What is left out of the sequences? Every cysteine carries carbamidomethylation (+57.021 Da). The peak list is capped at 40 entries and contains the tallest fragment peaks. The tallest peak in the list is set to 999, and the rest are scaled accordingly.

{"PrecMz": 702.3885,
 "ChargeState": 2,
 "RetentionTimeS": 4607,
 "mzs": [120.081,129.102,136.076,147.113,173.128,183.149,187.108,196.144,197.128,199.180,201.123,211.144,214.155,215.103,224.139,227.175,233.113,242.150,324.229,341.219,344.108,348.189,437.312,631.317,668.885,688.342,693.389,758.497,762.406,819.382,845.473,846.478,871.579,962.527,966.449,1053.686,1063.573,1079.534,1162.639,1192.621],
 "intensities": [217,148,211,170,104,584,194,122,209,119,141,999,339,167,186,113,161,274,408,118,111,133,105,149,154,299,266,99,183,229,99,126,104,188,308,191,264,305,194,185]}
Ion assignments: y1 = 147.113, y6 = 762.406, y8 = 962.527, y9 = 1063.573, y10 = 1162.639, b2 = 242.150, b3 = 341.219, y1-H2O = 129.102, y5-H2O = 631.317, b2-H2O = 224.139, a2 = 214.155, parent-H2O 2+ = 693.389
Peptide candidates:
#1 QLVTSIIEEMIK - 75%

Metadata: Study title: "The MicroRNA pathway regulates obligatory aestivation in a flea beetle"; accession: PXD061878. Organism(s): Psylliodes chrysocephalus. Digestion was done with trypsin. MS instrument: Q Exactive | fragmentation: HCD.